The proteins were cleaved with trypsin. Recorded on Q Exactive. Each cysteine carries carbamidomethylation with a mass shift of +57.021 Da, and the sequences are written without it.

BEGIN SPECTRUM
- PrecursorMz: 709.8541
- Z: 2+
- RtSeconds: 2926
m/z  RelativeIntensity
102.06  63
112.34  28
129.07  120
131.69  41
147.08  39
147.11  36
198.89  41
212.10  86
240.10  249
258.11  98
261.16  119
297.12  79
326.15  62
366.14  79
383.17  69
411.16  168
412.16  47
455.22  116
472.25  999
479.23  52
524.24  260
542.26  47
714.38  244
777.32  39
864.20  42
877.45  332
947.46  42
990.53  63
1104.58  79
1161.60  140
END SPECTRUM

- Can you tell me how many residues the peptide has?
  Peptide length = 11 residues.

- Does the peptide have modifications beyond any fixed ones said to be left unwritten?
  Yes, list a diglycine remnant of ubiquitin on K7.

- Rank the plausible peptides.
  EQGNIYK[GG]PNNK
Probability correct: 0.99

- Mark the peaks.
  [(147.11, "y(1)"), (261.16, "y(2)"), (472.25, "y(4)"), (714.38, "y(5)"), (877.45, "y(6)"), (990.53, "y(7)"), (1104.58, "y(8)"), (1161.60, "y(9)"), (258.11, "b(2)"), (542.26, "b(5)"), (947.46, "b(7)"), (455.22, "y(4)-NH3"), (240.10, "b(2)-H2O"), (297.12, "b(3)-H2O"), (411.16, "b(4)-H2O"), (524.24, "b(5)-H2O"), (102.06, "a(1)"), (212.10, "int. PN"), (326.15, "int. PNN")]

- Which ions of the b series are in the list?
  b2, b5 and b7.

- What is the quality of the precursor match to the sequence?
  Theory gives m/z 709.8548; the error is then -0.9 ppm.

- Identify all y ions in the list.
  y1, y2, y4, y5, y6, y7, y8 and y9.

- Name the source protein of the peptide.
  Caveolin-1 (CAV1, Q03135), residues 20 to 30.